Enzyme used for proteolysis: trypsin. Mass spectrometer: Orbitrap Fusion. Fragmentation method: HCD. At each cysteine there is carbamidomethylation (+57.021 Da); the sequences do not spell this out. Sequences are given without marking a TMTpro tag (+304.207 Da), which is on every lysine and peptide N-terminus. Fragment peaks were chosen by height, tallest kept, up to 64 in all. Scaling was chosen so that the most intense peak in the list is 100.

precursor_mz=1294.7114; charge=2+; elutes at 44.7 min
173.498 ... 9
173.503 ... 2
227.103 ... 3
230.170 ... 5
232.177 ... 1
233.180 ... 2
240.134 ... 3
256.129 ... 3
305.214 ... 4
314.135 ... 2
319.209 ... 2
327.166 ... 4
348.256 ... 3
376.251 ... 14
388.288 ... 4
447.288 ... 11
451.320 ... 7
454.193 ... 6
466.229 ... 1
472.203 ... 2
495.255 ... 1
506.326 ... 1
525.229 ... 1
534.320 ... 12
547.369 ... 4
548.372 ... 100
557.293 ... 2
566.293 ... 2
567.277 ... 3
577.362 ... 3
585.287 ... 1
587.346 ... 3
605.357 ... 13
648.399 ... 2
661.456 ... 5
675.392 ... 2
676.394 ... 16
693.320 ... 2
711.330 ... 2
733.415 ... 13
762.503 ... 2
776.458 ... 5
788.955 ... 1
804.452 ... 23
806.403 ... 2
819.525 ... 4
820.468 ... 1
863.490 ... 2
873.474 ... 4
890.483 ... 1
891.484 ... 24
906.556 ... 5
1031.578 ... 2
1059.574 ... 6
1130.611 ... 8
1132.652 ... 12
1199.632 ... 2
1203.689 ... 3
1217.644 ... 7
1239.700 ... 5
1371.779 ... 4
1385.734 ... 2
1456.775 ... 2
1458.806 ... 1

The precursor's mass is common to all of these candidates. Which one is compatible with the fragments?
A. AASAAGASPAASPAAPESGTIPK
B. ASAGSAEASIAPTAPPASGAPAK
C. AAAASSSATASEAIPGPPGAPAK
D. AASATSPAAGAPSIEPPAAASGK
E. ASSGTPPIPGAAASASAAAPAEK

AASAAGASPAASPAAPESGTIPK, labeled A.

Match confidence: 99%
Ion assignments: y1 at 451.320, y2 at 548.372, y3 at 661.456, y4 at 762.503, y5 at 819.525, y6 at 906.556, y8 at 1132.652, y9 at 1203.689, y11 at 1371.779, y12 at 1458.806, b1 at 376.251, b2 at 447.288, b3 at 534.320, b4 at 605.357, b5 at 676.394, b6 at 733.415, b7 at 804.452, b8 at 891.484, b10 at 1059.574, b11 at 1130.611, b12 at 1217.644, b14 at 1385.734, b15 at 1456.775, b4-H2O at 587.346, b8-H2O at 873.474, b12-H2O at 1199.632, a1 at 348.256, a3 at 506.326, a4 at 577.362, a5 at 648.399, a7 at 776.458, a8 at 863.490, a10 at 1031.578, int. PE at 227.103, int. PAA at 240.134, int. ASP at 256.129, int. PES at 314.135, int. ASPA at 327.166, int. PAAPE at 466.229, int. PESGT at 472.203, int. PAASPA at 495.255, int. PESGTI at 585.287, whole tag at 305.214